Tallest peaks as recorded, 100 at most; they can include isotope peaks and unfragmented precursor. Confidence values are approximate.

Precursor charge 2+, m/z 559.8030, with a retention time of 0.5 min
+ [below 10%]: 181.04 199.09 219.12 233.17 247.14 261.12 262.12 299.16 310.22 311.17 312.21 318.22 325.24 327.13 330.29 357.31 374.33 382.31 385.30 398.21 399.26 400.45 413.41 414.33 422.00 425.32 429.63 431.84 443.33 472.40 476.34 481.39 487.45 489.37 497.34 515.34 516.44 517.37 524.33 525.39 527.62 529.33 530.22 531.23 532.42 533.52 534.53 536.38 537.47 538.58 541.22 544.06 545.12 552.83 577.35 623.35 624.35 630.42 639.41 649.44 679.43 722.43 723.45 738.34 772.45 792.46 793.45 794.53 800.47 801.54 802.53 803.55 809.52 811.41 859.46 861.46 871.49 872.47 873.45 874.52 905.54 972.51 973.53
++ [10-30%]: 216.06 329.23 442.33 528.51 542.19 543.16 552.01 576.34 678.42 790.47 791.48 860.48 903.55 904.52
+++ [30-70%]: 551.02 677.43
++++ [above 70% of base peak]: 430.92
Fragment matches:
216.06 b2+
312.21 b3-NH3+
329.23 b3+
374.33 y3+
414.33 a4+
425.32 b4-NH3+
442.33 b4+
443.33 b4+ M+1
489.37 y4+
525.39 b5-H2O+
551.02 p-H2O++
576.34 y5+
577.35 y5+ M+1
630.42 b6+
677.43 y6+
678.42 y6+ M+1
772.45 y7-H2O+
790.47 y7+
791.48 y7+ M+1
873.45 b8+
874.52 b8+ M+1
903.55 y8+
904.52 y8+ M+1
972.51 b9+
973.53 b9+ M+1
First choice: SQLLTSDQVK, 0.99
Mods: none | Elemental formula: C47H83N13O18 | Calculated monoisotopic mass: 1117.5979 Da | Precursor mass error: -5.8 ppm | Explained intensity: 39% | Bonds covered: 8 of 9 | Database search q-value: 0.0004 | Order not shown by the fragments: S1-Q2

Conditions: Digest: trypsin. Note that the instrument was LTQ Orbitrap Velos. MS2 resolution: low (0.5 m/z tolerance).